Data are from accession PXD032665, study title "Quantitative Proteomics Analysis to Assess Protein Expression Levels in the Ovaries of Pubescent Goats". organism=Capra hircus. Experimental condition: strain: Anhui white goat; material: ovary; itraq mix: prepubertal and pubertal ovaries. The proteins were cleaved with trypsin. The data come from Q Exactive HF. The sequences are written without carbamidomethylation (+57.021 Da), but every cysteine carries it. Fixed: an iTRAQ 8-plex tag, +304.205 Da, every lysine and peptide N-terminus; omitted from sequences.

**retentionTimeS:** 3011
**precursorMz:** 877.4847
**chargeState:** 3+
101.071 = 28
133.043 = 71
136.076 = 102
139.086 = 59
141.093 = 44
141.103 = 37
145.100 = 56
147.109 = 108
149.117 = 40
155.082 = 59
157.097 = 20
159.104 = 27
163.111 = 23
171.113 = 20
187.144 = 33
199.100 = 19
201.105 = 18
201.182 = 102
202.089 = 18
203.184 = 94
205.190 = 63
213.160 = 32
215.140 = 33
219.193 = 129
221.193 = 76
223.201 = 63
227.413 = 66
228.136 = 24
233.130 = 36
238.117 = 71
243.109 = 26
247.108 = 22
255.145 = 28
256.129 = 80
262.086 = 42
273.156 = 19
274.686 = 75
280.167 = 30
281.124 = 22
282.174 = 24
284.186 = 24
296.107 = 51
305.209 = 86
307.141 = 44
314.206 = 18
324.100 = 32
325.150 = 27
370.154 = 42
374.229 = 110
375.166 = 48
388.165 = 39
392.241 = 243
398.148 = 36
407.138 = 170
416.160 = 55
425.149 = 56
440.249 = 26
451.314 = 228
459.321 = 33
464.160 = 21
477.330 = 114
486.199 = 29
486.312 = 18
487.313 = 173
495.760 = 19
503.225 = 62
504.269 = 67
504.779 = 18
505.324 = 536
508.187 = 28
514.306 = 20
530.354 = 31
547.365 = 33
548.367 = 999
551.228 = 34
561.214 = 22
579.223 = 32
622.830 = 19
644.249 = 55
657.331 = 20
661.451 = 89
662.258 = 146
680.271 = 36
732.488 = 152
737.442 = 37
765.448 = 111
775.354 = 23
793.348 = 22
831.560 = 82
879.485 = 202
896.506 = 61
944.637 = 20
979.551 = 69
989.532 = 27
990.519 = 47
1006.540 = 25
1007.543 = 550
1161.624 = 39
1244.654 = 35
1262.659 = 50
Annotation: y2 (548.367); b6 (1007.543); b2 (505.324); b1 (392.241); y1 (451.314); b5 (879.485); b2-H2O (487.313); internal TCY-H2O (407.138); y4 (732.488); a2 (477.330); b4 (765.448); imm Y (136.076); y3 (661.451); intact tag (305.209); y5 (831.560); internal PGT (256.129); y2++ (274.686); internal PGT-H2O (238.117); imm C(cam) (133.043); a6 (979.551); internal PYNQ (503.225); internal PG (155.082); internal TCY (425.149); internal PGTC (416.160); b9 (1262.659); internal PYN (375.166); b6-NH3 (990.519); internal TC (262.086); b8 (1161.624); a4 (737.442); internal PGTCYT (680.271); b9-H2O (1244.654); internal TL (215.140); internal TL-CO (187.144); internal PGTCY (579.223); internal LV (213.160); internal CY (324.100); y2-H2O (530.354); imm Q (101.071); b6-H2O (989.532); internal NQ (243.109); internal VA (171.113); y6 (944.637); internal TLV (314.206)
Interpretation: SLPYNQPGTCYTLVALPK (very strong)
Modified residues: only the fixed ones
Theoretical neutral mass: 2629.4399 Da
Bond coverage: 13 of 17
Residues the ladder does not order: P3-Y4, P7-G8, C10-T12